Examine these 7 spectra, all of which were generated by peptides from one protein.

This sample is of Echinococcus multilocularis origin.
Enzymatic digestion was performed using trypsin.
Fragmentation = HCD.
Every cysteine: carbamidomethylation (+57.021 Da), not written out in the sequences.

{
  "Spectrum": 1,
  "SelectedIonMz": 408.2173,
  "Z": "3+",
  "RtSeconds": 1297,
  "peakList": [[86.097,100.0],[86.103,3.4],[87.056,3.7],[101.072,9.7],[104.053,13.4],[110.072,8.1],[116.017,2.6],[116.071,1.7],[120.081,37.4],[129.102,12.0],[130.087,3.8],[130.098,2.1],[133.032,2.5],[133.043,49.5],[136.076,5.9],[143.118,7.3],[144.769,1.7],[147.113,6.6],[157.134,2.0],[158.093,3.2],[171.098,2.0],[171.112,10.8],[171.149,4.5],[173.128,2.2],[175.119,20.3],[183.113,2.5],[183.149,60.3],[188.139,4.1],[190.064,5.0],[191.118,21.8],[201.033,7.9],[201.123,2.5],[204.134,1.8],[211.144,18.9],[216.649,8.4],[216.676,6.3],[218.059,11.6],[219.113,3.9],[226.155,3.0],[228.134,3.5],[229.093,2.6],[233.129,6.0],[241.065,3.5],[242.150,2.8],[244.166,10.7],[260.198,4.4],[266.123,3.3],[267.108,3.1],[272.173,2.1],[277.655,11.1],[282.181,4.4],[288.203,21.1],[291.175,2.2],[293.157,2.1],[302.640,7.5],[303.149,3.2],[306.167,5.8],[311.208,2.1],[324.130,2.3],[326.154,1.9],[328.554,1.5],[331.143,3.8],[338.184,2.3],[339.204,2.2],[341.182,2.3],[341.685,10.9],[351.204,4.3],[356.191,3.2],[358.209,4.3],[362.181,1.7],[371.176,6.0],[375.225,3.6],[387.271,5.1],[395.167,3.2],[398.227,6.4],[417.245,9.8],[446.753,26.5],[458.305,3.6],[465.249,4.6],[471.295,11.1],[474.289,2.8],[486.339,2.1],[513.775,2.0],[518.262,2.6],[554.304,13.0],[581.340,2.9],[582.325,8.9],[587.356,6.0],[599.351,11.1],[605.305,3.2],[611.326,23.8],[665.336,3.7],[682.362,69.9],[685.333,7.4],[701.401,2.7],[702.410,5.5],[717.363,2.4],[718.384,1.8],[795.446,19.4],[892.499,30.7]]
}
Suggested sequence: LGCPIAGHELR - very strong, 99%
Labelled peaks:
86.10 immonium L/I
110.07 immonium H
133.04 immonium C(cam)
143.12 a2
158.09 y1-NH3
171.11 b2
175.12 y1
183.15 internal-PI-CO
190.06 internal-GC-CO
211.14 internal-PI
218.06 internal-GC
242.15 internal-IAG
266.12 internal-AGH
267.11 internal-HE
277.66 y4^2
282.18 internal-PIA
288.20 y2
303.15 a3
306.17 y5^2
324.13 internal-GHE
331.14 b3
339.20 internal-PIAG
341.69 y6^2
371.18 internal-CPI
395.17 internal-AGHE
398.23 y7^2
417.25 y3
446.75 y8^2
554.30 y4
605.31 internal-PIAGHE
611.33 y5
665.34 y6-NH3
682.36 y6
795.45 y7
892.50 y8

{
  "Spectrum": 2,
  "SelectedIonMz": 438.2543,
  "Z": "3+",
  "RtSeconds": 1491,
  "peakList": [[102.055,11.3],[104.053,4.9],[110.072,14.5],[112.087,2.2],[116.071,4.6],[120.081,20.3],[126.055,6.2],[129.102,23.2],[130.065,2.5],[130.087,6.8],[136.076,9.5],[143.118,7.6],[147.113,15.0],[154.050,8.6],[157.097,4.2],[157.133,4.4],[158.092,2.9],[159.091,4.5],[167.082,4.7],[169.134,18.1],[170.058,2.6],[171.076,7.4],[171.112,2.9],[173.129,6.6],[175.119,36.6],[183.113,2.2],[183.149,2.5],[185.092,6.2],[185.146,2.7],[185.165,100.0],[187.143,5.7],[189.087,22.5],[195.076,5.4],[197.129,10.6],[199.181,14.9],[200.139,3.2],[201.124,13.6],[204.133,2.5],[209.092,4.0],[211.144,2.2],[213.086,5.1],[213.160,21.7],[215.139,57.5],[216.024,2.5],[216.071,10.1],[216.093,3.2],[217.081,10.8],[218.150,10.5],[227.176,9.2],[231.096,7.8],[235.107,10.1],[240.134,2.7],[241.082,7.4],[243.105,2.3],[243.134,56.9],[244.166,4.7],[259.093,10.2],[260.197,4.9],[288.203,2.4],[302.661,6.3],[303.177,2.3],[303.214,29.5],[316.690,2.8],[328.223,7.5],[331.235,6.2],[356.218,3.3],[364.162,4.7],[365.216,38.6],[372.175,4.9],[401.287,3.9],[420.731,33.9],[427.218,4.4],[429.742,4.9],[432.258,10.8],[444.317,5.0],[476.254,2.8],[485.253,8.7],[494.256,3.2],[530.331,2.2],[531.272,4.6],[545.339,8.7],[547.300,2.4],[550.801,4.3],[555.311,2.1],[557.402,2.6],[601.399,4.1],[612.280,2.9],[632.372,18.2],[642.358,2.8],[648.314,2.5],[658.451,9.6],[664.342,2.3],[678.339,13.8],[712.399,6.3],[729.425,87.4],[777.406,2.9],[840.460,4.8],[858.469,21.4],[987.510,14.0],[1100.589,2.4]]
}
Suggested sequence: VILEEPSLEKR - very strong, 99%
Labelled peaks:
102.06 immonium E
112.09 immonium R-NH3
157.10 internal-PS-CO
158.09 y1-NH3
167.08 internal-PS-H2O
173.13 internal-SL-CO
175.12 y1
183.11 internal-SL-H2O
185.09 internal-PS
185.17 a2
199.18 internal-IL-CO
201.12 internal-SL
213.16 b2
215.14 internal-LE-CO
227.18 internal-IL
231.10 internal-EE-CO
241.08 internal-EE-H2O
243.13 internal-LE
259.09 internal-EE
303.21 y2
316.69 y5^2
356.22 internal-ILE
365.22 y6^2
372.18 internal-LEE
420.73 y7-H2O^2
427.22 internal-EPSL
429.74 y7^2
432.26 y3
485.25 y8-H2O^2
494.26 y8^2
545.34 y4
550.80 y9^2
555.31 internal-PSLEK
632.37 y5
712.40 y6-NH3
729.43 y6
840.46 y7-H2O
858.47 y7
987.51 y8
1100.59 y9

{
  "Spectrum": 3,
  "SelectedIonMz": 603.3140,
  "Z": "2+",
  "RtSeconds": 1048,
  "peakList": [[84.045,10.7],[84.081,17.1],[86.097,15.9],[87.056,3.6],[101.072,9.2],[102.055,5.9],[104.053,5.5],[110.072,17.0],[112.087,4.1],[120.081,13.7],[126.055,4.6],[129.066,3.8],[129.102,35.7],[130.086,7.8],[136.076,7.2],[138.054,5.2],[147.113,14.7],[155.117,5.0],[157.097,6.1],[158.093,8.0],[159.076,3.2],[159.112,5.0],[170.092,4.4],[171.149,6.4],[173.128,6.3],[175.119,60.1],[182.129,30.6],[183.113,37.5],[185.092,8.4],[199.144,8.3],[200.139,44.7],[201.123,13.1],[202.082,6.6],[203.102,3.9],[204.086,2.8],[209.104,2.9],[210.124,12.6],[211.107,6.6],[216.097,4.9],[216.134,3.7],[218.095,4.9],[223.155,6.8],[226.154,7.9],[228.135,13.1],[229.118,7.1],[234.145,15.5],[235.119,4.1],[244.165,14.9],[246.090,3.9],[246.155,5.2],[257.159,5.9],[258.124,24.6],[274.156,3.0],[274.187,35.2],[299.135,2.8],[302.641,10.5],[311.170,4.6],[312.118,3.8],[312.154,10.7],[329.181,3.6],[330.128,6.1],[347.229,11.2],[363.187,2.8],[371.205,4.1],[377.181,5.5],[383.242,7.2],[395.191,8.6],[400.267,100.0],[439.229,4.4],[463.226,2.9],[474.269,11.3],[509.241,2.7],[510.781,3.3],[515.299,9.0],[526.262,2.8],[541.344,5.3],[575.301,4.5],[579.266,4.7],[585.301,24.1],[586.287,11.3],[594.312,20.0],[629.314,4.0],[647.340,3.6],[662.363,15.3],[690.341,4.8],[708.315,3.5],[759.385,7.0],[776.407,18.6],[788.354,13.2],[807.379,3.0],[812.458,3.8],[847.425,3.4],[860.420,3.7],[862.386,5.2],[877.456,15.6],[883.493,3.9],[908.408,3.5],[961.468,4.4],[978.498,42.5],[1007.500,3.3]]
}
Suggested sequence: QVTTNFDPKR - strong, 90%
Labelled peaks:
84.05 immonium Q-NH3
84.08 immonium K-NH3
87.06 immonium N
101.07 a1
112.09 immonium R-NH3
120.08 immonium F
158.09 y1-NH3
173.13 internal-VT-CO
175.12 y1
183.11 internal-VT-H2O
185.09 internal-TT-H2O
200.14 a2
201.12 internal-VT
203.10 internal-TT
210.12 b2-H2O
211.11 b2-NH3
216.10 internal-TN
226.15 internal-PK
228.14 b2
311.17 b3-H2O
312.15 b3-NH3
329.18 b3
383.24 y3-NH3
400.27 y3
439.23 y7^2
515.30 y4
526.26 b5-H2O
594.31 p-H2O^2
662.36 y5
759.39 y6-NH3
776.41 y6
788.35 b7-H2O
860.42 y7-NH3
877.46 y7
961.47 y8-NH3
978.50 y8

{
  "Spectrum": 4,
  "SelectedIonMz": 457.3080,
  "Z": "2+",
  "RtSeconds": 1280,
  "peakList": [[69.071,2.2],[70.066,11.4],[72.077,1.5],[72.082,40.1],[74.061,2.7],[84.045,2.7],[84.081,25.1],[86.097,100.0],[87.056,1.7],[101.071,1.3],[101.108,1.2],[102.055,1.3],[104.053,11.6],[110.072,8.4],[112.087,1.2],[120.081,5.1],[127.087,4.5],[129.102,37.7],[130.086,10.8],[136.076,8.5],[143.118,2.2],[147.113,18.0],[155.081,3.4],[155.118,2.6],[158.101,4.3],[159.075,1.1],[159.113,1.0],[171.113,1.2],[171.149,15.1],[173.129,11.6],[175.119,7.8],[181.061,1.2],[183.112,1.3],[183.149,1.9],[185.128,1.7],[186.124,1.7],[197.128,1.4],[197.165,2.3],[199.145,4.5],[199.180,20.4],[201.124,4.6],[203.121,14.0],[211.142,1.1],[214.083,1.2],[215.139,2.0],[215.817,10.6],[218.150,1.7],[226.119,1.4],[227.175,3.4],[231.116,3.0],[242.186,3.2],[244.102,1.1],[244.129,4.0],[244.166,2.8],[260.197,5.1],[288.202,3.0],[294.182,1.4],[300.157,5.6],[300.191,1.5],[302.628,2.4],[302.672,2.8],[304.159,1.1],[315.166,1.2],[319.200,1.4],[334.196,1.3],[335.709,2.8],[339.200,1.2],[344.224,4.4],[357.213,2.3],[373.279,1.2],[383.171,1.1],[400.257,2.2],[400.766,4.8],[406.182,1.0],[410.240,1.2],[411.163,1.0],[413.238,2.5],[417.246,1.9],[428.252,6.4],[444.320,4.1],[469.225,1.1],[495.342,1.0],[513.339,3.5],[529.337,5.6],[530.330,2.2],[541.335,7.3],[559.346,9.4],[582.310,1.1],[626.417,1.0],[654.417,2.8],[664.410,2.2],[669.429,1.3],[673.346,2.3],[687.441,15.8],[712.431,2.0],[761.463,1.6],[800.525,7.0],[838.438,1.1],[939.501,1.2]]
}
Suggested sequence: ILKDAILK - very strong, 99%
Labelled peaks:
84.08 immonium K-NH3
86.10 immonium L/I
101.11 immonium K
129.10 y1-H2O
130.09 y1-NH3
147.11 y1
199.18 a2
227.18 b2
242.19 y2-H2O
260.20 y2
300.16 internal-DAI
315.17 internal-KDA
319.20 b6-NH3^2
335.71 y6-NH3^2
344.22 y6^2
357.21 internal-LKD
373.28 y3
400.77 y7^2
413.24 internal-DAIL
428.25 internal-LKDA
444.32 y4
513.34 a5
541.34 b5
559.35 y5
654.42 b6
669.43 y6-H2O
687.44 y6
800.53 y7

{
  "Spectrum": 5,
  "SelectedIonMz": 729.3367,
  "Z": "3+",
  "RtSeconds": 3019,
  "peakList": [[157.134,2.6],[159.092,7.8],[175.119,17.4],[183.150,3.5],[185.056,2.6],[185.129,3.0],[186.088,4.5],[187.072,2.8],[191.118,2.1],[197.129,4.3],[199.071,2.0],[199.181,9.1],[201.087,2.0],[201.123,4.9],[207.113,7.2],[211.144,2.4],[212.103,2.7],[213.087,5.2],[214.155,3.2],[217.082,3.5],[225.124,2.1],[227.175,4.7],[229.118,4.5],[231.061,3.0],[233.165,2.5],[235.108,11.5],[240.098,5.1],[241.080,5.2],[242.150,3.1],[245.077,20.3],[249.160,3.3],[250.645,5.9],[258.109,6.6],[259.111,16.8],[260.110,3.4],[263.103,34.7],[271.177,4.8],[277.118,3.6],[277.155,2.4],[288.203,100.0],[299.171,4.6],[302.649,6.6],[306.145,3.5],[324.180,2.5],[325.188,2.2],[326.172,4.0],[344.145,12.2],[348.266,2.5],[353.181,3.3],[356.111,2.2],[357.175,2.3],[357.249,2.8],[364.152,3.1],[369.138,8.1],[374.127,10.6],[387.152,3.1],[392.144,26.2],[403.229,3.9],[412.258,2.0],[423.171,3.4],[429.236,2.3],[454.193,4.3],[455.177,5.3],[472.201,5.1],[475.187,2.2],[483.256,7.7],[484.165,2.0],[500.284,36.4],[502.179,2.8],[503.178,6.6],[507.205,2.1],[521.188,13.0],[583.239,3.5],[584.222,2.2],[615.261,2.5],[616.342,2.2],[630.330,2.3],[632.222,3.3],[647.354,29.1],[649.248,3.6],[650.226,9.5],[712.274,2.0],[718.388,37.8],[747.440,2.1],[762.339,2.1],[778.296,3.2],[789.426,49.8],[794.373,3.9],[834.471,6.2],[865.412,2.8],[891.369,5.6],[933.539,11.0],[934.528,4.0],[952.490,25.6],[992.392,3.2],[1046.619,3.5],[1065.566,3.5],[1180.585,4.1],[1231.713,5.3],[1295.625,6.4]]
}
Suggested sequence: [+42.0106]-SFDEEQLDDLYAAFPDLR - very strong, 99%
Labelled peaks:
175.12 y1
201.12 internal-LD-CO
207.11 internal-YA-CO
213.09 internal-PD
214.16 internal-QL-CO
217.08 internal-DE-CO
229.12 internal-LD
231.06 internal-DD
235.11 internal-YA
240.10 internal-EQ-H2O
242.15 internal-QL
245.08 internal-DE
249.16 internal-LY-CO
250.65 y4^2
258.11 internal-EQ
259.11 b2-H2O
263.10 internal-FD
271.18 y2-NH3
277.12 b2
277.16 internal-LY
288.20 y2
306.15 internal-YAA
324.18 y5^2
326.17 internal-PDL
344.15 internal-LDD
357.18 internal-QLD
364.15 a3
369.14 internal-EEQ-H2O
387.15 internal-EEQ
392.14 b3
403.23 y3
472.20 internal-QLDD
483.26 y4-NH3
500.28 y4
502.18 internal-DEEQ
503.18 b4-H2O
507.21 internal-DDLY
521.19 b4
630.33 y5-NH3
632.22 b5-H2O
647.35 y5
650.23 b5
718.39 y6
778.30 b6
789.43 y7
891.37 b7
952.49 y8
1065.57 y9
1295.63 y11

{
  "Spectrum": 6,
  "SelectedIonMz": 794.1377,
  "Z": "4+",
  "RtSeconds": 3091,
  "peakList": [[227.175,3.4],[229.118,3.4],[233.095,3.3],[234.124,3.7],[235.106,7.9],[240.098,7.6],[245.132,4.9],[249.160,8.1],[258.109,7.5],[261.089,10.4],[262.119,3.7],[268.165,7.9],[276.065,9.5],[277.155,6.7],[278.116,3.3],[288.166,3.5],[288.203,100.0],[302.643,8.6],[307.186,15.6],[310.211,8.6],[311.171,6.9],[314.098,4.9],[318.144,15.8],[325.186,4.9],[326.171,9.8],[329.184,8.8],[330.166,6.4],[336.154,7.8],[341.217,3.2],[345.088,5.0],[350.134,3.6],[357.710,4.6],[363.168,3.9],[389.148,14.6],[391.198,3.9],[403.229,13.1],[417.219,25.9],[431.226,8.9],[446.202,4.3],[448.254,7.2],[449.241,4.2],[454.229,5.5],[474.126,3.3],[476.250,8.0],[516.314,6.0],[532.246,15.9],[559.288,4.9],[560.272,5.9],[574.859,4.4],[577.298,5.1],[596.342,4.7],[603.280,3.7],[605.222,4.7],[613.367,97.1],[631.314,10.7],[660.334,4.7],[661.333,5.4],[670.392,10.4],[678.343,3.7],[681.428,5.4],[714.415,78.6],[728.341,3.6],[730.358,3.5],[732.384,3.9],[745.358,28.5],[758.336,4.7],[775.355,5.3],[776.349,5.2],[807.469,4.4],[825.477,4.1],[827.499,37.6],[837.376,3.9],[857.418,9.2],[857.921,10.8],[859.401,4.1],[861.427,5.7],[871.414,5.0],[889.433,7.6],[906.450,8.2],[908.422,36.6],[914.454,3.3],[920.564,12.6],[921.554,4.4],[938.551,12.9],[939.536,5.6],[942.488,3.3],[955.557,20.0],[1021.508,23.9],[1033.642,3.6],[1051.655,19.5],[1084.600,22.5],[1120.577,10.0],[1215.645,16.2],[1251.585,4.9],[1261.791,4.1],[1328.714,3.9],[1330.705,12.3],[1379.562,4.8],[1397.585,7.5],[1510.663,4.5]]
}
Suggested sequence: LTNFTTDLCDSEIYATLMEQITPLDLR - very strong, 99%
Labelled peaks:
229.12 internal-DL
233.10 internal-ME-CO
234.12 internal-NF-CO
235.11 internal-YA
240.10 internal-EQ-H2O
245.13 internal-LM
249.16 internal-IY-CO
258.11 internal-EQ
261.09 internal-ME
262.12 internal-NF
276.07 internal-CD
277.16 internal-IY
288.20 y2
307.19 y5^2
311.17 b3-H2O
318.14 internal-YAT-H2O
326.17 internal-PLD
329.18 b3
330.17 internal-TDL
336.15 internal-YAT
357.71 y6^2
363.17 internal-TNF
389.15 internal-DLC
403.23 y3
417.22 internal-ATLM
448.25 a4
449.24 internal-IYAT
476.25 b4
516.31 y4
559.29 b5-H2O
560.27 b5-NH3
577.30 b5
596.34 y5-NH3
613.37 y5
660.33 b6-H2O
678.34 b6
714.42 y6
775.36 b7-H2O
776.35 b7-NH3
827.50 y7
889.43 b8-NH3
906.45 b8
955.56 y8
1084.60 y9
1215.65 y10
1328.71 y11
1379.56 b12-H2O
1397.59 b12
1510.66 b13

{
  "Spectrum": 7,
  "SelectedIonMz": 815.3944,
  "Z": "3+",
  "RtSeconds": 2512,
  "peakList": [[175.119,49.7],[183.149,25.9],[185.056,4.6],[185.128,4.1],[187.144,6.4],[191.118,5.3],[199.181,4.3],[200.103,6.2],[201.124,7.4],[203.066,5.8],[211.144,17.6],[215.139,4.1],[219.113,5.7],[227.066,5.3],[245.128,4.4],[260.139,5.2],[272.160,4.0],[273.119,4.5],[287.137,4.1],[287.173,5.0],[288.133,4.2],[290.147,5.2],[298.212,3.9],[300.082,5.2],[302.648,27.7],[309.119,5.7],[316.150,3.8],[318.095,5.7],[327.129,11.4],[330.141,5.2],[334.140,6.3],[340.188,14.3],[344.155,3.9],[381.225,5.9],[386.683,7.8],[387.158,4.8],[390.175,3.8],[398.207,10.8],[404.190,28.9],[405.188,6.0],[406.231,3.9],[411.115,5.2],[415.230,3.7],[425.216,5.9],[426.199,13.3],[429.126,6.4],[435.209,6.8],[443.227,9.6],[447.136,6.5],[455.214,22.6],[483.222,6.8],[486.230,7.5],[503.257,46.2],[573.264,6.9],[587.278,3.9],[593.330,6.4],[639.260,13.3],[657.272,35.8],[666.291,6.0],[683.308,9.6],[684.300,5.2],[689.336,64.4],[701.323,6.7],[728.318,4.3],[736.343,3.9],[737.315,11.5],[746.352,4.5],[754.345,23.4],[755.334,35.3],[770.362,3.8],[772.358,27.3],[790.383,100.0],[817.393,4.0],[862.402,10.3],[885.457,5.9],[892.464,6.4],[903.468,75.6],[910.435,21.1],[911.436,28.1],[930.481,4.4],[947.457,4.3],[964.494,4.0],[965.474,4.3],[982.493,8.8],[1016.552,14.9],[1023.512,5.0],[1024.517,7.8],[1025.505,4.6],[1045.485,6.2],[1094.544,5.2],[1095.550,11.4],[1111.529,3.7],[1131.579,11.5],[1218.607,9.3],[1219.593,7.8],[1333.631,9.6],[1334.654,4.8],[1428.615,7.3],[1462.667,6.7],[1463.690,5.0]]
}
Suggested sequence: QASGVGSNAPIEDSDILTWVNDR - very strong, 99%
Labelled peaks:
175.12 y1
183.15 internal-PI-CO
185.06 internal-DS-H2O
187.14 internal-LT-CO
200.10 b2
203.07 internal-DS
211.14 internal-PI
215.14 internal-LT
260.14 internal-TW-CO
273.12 y2-NH3
287.14 b3
288.13 internal-TW
290.15 y2
300.08 internal-DSD-H2O
316.15 internal-SDI
318.10 internal-DSD
327.13 b4-NH3
330.14 internal-GSNA
340.19 internal-PIE
344.16 b4
387.16 y3-NH3
404.19 y3
415.23 a5
425.22 b5-H2O
426.20 b5-NH3
443.23 b5
447.14 internal-EDSD
455.21 internal-PIED
483.22 b6-NH3
486.23 y4-NH3
503.26 y4
587.28 b7
657.27 internal-PIEDSD
683.31 b8-H2O
684.30 b8-NH3
689.34 y5
701.32 b8
754.35 b9-H2O
755.33 b9-NH3
772.36 b9
790.38 y6
885.46 y7-H2O
903.47 y7
964.49 b11-H2O
965.47 b11-NH3
982.49 b11
1016.55 y8
1111.53 b12
1131.58 y9
1218.61 y10
1333.63 y11
1428.62 b15
1462.67 y12

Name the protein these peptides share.
Fimbrin (EmuJ_000786800, A0A068Y664).

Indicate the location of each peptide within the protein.
SFDEEQLDDLYAAFPDLR (2-19), LGCPIAGHELR (36-46), ILKDAILK (81-88), LTNFTTDLCDSEIYATLMEQITPLDLR (280-306), VILEEPSLEKR (314-324), QVTTNFDPKR (433-442), QASGVGSNAPIEDSDILTWVNDR (499-521).

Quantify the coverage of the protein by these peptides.
In residues: 108 of 618, or 17%.